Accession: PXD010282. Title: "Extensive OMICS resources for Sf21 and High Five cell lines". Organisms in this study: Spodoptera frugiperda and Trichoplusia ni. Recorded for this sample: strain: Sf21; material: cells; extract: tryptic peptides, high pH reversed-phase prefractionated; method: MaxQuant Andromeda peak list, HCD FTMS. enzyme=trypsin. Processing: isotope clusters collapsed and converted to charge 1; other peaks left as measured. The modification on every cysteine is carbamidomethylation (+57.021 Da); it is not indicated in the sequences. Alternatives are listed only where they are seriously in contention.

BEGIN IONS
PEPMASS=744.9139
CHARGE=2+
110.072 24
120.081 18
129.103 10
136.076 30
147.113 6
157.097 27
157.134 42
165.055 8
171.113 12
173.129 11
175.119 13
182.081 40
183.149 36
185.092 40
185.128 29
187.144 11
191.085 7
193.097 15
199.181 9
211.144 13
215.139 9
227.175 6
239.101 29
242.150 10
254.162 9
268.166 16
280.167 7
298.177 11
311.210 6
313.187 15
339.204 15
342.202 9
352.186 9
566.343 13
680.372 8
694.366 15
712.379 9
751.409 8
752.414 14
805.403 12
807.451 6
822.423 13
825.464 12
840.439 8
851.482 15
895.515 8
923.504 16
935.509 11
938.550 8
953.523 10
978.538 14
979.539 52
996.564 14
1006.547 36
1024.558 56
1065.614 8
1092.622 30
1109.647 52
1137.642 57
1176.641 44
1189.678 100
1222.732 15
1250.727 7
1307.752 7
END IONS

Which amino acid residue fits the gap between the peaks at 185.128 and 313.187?
Observed 128.059, residue mass 128.059, matched to glutamine (Q).

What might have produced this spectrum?
ALQPRPPYTLLGY
P(correct): 99%
Next best: none in contention

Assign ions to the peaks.
y1 182.081, y2 239.101, y3 352.186, y10 1176.641, b2 185.128, b3 313.187, b5 566.343, b8 923.504, b9 1024.558, b10 1137.642, b11 1250.727, b12 1307.752, b9-H2O 1006.547, a2 157.134, a8 895.515, a9 996.564, a10 1109.647, a11 1222.732, internal-LQP 339.204, internal-PRPPYT 712.379, immonium Y 136.076

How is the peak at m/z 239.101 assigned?
The identity of the m/z 239.101 peak is y2: the last 2 residues (GY), charge 1+.